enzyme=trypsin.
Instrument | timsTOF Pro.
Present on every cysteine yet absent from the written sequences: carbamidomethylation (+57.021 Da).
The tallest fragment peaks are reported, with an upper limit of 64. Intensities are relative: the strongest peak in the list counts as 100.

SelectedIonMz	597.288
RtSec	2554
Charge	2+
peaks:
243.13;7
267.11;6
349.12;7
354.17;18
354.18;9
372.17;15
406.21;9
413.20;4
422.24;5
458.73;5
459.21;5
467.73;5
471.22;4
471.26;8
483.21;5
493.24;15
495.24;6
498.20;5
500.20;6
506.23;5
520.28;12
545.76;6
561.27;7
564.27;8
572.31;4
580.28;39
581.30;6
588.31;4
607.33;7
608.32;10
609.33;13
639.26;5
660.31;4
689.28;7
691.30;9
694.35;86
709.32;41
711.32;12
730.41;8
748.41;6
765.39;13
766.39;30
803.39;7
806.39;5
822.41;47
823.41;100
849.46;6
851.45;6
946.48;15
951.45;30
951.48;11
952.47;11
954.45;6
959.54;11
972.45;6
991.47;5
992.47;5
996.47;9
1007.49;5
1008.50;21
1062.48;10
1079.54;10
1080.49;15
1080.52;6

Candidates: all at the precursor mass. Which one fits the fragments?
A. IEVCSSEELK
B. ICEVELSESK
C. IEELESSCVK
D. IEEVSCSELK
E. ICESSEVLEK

Answer: C (IEELESSCVK).

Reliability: 0.99
Labelled peaks: b2 (243.13) | b3-18 (354.17) | b3 (372.17) | y3 (406.21) | int. ELES (459.21) | y4 (493.24) | y5 (580.28) | y6-18 (691.30) | y6 (709.32) | y7 (822.41) | y8 (951.45) | y9-18 (1062.48) | y9 (1080.49)
Likely also present: LAGQGASSTMLR/2 at m/z 596.31, with y5 (607.33) | y6 (694.35) | y7 (765.39) | y10 (1007.49)